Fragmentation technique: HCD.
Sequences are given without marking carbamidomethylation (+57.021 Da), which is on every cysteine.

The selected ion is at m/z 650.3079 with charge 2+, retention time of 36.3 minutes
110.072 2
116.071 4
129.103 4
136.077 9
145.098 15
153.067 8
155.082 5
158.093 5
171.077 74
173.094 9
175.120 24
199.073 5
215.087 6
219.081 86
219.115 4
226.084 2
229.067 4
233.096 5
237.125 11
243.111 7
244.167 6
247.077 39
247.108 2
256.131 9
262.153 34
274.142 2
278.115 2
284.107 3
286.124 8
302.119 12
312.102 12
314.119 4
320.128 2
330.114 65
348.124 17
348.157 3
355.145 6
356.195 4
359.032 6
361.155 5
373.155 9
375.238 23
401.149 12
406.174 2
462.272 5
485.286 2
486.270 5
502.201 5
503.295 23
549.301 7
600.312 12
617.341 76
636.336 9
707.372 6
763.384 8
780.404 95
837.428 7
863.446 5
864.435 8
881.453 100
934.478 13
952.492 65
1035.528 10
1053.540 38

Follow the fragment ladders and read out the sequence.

With a charge of 2+, the precursor at m/z 650.3079 amounts to 1298.601 Da as a neutral molecule.

Starting from water plus a proton (19.018), the y series reads from the C-terminus:
y1 175.120: +156.102 = R
y2 262.153: +87.033 = S
y3 375.238: +113.085 = L/I
y4 503.295: +128.057 = Q
y5 617.341: +114.046 = N
y6 780.404: +163.063 = Y
y7 881.453: +101.049 = T
y8 952.492: +71.039 = A
y9 1053.540: +101.048 = T
From the last y ion to the intact peptide (MH+): 246.07 = possibly D + M (order not shown)

b series, reading in from the N-terminus, initial value a proton (1.007):
b2 247.077: +246.070 = possibly D + M (order not shown)
b3 348.124: +101.047 = T

Reading, N- to C-terminus: [gap 246.070]TATYNQLSR (unresolved stretches are given as masses). Any L could be I.

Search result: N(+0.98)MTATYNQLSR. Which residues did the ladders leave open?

246.070 = N(+0.98)M (calculated 246.067)
Total: 1298.593 Da calculated, 1298.601 Da from the precursor.

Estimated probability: 99%
Annotation: Y immonium at 136.077, internal TA-CO at 145.098, internal TA-H2O at 155.082, y1-NH3 at 158.093, internal TA at 173.094, y1 at 175.120, internal MT-H2O at 215.087, a2 at 219.081, b2-H2O at 229.067, internal MT at 233.096, internal NQ at 243.111, b2 at 247.077, internal TAT-H2O at 256.131, y2 at 262.153, internal TAT at 274.142, internal YN at 278.115, a3 at 320.128, b3-H2O at 330.114, b3 at 348.124, internal NQL at 356.195, y3 at 375.238, b4-H2O at 401.149, internal YNQ at 406.174, y4-H2O at 485.286, y4-NH3 at 486.270, b5-H2O at 502.201, y4 at 503.295, y5-NH3 at 600.312, y5 at 617.341, y6-NH3 at 763.384, y6 at 780.404, y7-H2O at 863.446, y7-NH3 at 864.435, y7 at 881.453, y8-H2O at 934.478, y8 at 952.492, y9-H2O at 1035.528, y9 at 1053.540